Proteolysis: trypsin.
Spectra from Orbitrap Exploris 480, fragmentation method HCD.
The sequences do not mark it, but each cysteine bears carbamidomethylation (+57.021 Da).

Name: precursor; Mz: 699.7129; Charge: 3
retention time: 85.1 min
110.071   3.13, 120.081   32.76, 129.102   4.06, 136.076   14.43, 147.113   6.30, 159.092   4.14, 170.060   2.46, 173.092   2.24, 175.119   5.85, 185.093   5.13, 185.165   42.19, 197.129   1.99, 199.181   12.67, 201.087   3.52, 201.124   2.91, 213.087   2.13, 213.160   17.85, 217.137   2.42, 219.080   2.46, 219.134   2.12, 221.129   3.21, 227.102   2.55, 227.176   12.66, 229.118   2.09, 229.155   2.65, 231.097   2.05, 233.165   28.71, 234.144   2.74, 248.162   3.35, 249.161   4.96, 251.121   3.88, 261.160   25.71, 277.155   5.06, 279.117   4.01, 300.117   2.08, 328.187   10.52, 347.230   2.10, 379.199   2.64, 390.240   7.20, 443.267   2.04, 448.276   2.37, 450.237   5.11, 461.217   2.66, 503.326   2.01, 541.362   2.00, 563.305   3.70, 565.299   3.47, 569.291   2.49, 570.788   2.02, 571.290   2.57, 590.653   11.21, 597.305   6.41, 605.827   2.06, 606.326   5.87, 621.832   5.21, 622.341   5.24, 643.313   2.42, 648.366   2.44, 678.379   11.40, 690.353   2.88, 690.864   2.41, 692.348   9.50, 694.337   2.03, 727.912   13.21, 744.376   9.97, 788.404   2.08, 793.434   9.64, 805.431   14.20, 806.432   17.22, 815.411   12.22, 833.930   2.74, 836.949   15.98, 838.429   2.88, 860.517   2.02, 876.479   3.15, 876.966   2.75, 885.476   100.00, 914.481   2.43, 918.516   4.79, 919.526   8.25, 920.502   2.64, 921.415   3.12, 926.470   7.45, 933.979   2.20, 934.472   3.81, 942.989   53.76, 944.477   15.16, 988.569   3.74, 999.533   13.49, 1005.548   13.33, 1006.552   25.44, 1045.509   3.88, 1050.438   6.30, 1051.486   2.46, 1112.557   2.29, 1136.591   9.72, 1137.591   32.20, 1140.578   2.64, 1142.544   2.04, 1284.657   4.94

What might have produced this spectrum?
VLDPSMVILEVACEPIRR
Certainty: 99%

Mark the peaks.
885.48 (y15^2), 942.99 (y16^2), 185.17 (a2), 213.16 (b2), 836.95 (y14^2), 999.53 (y17^2), 727.91 (y12^2), 678.38 (y11^2), 590.65 (y15^3), 328.19 (b3), 793.43 (y13^2), 175.12 (y1), 621.83 (y10^2), 934.47 (y16-NH3^2), 565.30 (y9^2), 876.48 (y15-H2O^2), 876.97 (y15-NH3^2), 643.31 (b6), 1112.56 (y9-NH3), 933.98 (y16-H2O^2), 541.36 (y4)
Probably mixed in: LFMSLLEDTLSK [z=2] - 147.11 (y1), 234.14 (y2), 261.16 (b2), 347.23 (y3), 448.28 (y4), 563.31 (y5), 692.35 (y6), 805.43 (y7), 918.52 (y8), 1005.55 (y9), 1136.59 (y10)